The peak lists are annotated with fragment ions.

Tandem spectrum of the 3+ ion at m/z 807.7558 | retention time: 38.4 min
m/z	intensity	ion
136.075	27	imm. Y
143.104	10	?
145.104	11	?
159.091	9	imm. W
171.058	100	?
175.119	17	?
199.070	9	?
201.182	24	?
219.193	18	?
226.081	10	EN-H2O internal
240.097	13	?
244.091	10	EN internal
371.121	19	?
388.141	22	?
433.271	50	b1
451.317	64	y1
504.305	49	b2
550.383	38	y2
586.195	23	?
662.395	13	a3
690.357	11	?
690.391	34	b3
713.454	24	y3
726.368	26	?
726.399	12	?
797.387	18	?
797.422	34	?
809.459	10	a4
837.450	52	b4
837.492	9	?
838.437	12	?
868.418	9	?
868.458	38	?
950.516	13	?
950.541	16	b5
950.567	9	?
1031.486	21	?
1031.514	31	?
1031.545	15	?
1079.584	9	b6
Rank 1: [iTRAQ8plex]-QAWFIENEEQEYVK[iTRAQ8plex]
Posterior probability: 99%
Alternatives: none close
Modified residues: an iTRAQ 8-plex tag on the N-terminus and an iTRAQ 8-plex tag on K14
Monoisotopic mass: 2420.2473 Da
Order taken from the database: N7-E11

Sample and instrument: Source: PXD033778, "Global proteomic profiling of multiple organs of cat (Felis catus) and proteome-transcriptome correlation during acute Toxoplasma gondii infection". Source species: Felis catus. Sample conditions: time: 7 days post-infection. The enzyme used for digestion was trypsin. The instrument in this experiment was TripleTOF 5600.